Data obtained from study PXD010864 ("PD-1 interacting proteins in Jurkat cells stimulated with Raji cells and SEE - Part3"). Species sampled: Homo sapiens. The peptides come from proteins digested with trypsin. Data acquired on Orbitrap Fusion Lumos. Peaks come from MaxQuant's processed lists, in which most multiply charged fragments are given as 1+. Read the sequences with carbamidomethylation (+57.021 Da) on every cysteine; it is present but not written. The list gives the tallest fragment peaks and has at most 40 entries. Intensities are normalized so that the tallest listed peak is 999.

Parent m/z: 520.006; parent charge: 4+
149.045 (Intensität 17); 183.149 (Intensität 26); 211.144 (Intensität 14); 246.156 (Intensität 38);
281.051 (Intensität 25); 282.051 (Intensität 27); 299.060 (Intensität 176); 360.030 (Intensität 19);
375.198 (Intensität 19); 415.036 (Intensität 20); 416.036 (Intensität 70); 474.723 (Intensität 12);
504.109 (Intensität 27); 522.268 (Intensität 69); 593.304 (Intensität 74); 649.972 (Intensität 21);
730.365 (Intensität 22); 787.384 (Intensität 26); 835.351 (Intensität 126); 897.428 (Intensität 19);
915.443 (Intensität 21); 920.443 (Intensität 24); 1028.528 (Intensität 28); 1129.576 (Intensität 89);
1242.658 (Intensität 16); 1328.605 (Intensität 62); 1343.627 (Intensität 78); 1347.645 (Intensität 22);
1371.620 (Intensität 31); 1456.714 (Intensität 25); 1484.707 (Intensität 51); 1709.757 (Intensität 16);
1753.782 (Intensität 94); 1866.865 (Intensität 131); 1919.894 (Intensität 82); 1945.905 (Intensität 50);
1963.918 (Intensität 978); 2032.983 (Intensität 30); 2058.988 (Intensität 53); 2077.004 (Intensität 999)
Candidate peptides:
1. IPLSQEEITLQGHAFEAR and a calcium ion in place of two protons (+37.947 Da), position not fixed by the fragments: good
Protein: Methylcrotonoyl-CoA carboxylase subunit alpha, mitochondrial (MCCC1, Q96RQ3) | Residues: 368-385 | Measured neutral mass: 2075.995 Da
Marked peaks:
149.045 (Intensität 17) [?]; 183.149 (Intensität 26) [a2]; 211.144 (Intensität 14) [b2]; 246.156 (Intensität 38) [y2];
281.051 (Intensität 25) [?]; 282.051 (Intensität 27) [?]; 299.060 (Intensität 176) [?]; 360.030 (Intensität 19) [?];
375.198 (Intensität 19) [y3]; 415.036 (Intensität 20) [?]; 416.036 (Intensität 70) [?]; 474.723 (Intensität 12) [?];
504.109 (Intensität 27) [?]; 522.268 (Intensität 69) [y4]; 593.304 (Intensität 74) [y5]; 649.972 (Intensität 21) [?];
730.365 (Intensität 22) [y6]; 787.384 (Intensität 26) [y7]; 835.351 (Intensität 126) [b7]; 897.428 (Intensität 19) [y8-H2O];
915.443 (Intensität 21) [y8]; 920.443 (Intensität 24) [?]; 1028.528 (Intensität 28) [y9]; 1129.576 (Intensität 89) [y10];
1242.658 (Intensität 16) [y11]; 1328.605 (Intensität 62) [?]; 1343.627 (Intensität 78) [?]; 1347.645 (Intensität 22) [b12];
1371.620 (Intensität 31) [?]; 1456.714 (Intensität 25) [a13]; 1484.707 (Intensität 51) [b13]; 1709.757 (Intensität 16) [?];
1753.782 (Intensität 94) [y15]; 1866.865 (Intensität 131) [y16]; 1919.894 (Intensität 82) [?]; 1945.905 (Intensität 50) [y17-H2O];
1963.918 (Intensität 978) [y17]; 2032.983 (Intensität 30) [?]; 2058.988 (Intensität 53) [?]; 2077.004 (Intensität 999) [p]